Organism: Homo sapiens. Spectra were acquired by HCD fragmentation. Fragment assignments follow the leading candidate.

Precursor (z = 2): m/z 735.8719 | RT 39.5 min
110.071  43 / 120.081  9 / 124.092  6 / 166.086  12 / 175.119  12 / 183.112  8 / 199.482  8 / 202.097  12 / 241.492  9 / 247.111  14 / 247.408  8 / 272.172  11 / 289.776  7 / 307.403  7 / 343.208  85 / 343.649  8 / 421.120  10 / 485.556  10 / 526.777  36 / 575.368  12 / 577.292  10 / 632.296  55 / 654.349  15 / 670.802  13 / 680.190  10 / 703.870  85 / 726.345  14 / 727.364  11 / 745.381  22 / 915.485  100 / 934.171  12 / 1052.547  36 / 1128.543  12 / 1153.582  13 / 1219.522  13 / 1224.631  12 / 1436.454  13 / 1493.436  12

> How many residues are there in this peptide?
Number of residues: 14.

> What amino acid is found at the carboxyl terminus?
Arginine (R)

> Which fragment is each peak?
175.119 y1 | 272.172 y2 | 343.208 y3 | 632.296 y6 | 745.381 y7 | 915.485 y9 | 1052.547 y10 | 526.777 y10++ | 1153.582 y11 | 1224.631 y12 | 247.111 b2 | 1128.543 b11 | 183.112 b2-CH4SO | 703.870 precursor-CH4SO++ | 727.364 precursor-NH3++ | 110.071 imm. H

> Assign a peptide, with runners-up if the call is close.
VM(ox)ATHGLLSSDAPR
Reliability: very high, 99%

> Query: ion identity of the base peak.
At m/z 915.485: y9, corresponding to the last 9 residues (GLLSSDAPR), charge 1+.

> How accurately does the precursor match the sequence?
-0.3 ppm, based on a calculated m/z of 735.8721.

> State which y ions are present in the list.
y1, y2, y3, y6, y7, y9, y10, y11 and y12.